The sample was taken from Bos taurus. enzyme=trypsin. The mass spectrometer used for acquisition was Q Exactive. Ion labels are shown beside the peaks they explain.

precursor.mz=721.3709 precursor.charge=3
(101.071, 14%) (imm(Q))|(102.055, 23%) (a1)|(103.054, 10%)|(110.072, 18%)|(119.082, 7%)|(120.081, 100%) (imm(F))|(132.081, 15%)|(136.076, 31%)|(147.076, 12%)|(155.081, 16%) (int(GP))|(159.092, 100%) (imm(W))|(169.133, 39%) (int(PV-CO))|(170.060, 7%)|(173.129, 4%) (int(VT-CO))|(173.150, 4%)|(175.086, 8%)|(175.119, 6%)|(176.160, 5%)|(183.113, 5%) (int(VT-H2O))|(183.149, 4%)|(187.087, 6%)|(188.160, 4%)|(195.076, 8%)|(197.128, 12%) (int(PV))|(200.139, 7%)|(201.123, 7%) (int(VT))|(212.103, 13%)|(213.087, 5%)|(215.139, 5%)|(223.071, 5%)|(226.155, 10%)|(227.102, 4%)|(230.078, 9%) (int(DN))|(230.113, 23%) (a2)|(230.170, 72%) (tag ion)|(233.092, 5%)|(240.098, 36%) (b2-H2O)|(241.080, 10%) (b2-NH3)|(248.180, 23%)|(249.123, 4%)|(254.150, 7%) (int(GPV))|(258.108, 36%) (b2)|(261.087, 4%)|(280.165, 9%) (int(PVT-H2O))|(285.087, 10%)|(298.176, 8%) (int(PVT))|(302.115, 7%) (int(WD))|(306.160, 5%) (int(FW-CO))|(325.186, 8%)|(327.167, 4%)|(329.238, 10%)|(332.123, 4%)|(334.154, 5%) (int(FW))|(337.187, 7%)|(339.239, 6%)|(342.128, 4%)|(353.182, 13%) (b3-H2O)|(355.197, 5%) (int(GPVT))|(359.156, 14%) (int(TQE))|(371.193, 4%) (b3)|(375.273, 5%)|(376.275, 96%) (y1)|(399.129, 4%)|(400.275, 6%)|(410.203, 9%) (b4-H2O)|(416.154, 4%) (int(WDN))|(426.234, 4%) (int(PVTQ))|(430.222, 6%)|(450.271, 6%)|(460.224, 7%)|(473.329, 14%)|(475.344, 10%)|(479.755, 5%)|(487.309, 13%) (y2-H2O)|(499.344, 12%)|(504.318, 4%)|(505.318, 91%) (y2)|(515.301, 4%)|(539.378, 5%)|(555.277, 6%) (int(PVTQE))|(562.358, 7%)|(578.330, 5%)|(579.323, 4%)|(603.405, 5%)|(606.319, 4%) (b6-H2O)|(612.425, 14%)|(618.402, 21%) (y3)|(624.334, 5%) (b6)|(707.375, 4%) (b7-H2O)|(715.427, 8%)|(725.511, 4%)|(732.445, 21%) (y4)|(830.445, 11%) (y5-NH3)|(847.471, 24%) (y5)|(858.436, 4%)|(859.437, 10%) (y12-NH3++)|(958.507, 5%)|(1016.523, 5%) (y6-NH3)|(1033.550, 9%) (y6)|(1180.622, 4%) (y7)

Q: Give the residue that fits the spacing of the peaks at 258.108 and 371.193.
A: Taking the difference yields 113.085, in agreement with leucine or isoleucine (L/I), residue mass 113.084.

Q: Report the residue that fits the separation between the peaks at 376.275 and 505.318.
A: Subtraction gives 129.043, which matches the residue mass of glutamate (E) (129.043).

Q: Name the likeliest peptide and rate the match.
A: EQLGPVTQEFWDNLEK(tmt)
Estimated confidence: 99%

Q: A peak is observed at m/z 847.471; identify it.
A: What appears at m/z 847.471 is y5, namely the last 5 residues (DNLEK), charge 1+.